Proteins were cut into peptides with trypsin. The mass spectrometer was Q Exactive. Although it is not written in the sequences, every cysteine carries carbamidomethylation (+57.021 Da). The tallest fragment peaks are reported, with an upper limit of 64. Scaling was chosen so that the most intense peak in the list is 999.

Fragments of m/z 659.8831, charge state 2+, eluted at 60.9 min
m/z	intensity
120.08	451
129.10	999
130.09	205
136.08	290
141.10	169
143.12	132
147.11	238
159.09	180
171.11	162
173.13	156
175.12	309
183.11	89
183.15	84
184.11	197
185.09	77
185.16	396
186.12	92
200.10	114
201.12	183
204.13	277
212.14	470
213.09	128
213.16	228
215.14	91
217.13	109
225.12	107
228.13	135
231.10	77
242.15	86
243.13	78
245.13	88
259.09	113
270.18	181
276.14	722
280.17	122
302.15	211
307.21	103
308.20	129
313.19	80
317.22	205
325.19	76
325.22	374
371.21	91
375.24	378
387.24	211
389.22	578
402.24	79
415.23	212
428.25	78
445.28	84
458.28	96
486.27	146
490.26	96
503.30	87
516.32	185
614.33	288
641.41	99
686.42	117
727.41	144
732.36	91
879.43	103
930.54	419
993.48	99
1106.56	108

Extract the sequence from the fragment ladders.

Precursor at m/z 659.8831 and 2+, hence neutral mass 1317.752 Da.

The y ladder begins at 19.018 (water plus a proton) and is read from the C-terminus:
y1 147.11: +128.09 = K
y2 204.13: +57.02 = G
y3 317.22: +113.09 = L/I
y4 445.28: +128.06 = Q
y5 516.32: +71.04 = A
y7 686.42: +170.10 = tentatively A + V, or G + L/I, order unknown
y9 930.54: +244.12 = tentatively F + P, or L/I + M, order unknown
Difference between MH+ and the last y ion: 388.22 = a gap, not read here

b series (read from the N-terminus; start 1.007, a proton):
b2 276.14: +275.13 = tentatively F + Q, or K + M(+15.99), order unknown
b3 389.22: +113.08 = L/I
b4 486.27: +97.05 = P

Given the precursor mass, the b ion at 486.27 and the y ion at 686.42 break bonds that are 147.08 apart: F

These steps get as far as (275.13 Da)LPF(170.10 Da)AQLGK, leaving the gaps open. I and L are not distinguished.

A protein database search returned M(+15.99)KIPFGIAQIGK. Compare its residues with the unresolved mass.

275.13 Da is M(+15.99)K, whose residues add up to 275.130.
170.10 Da is GI, whose residues add up to 170.106.
The peptide's calculated mass is 1317.748 Da.

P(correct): 99%
Matched peaks: y1 = 147.11, y2 = 204.13, y3 = 317.22, y4 = 445.28, y5 = 516.32, y7 = 686.42, y9 = 930.54, b2 = 276.14, b3 = 389.22, b4 = 486.27, y1-H2O = 129.10, y1-NH3 = 130.09, y2-H2O = 186.12, y4-NH3 = 428.25, b2-CH4SO = 212.14, b3-CH4SO = 325.22, b3-H2O = 371.21, a4 = 458.28, int GIA = 242.15, int PFG = 302.15, int IAQ = 313.19, int IPFG = 415.23, int PFGIAQ = 614.33, immonium F = 120.08
Likely co-fragmented peptide: IVLNFNQDTVR, 2+, precursor 659.86. Ions: y1 = 175.12, b2 = 213.16, y3 = 375.24, y4 = 490.26, y6 = 732.36, y7 = 879.43, y8 = 993.48, y9 = 1106.56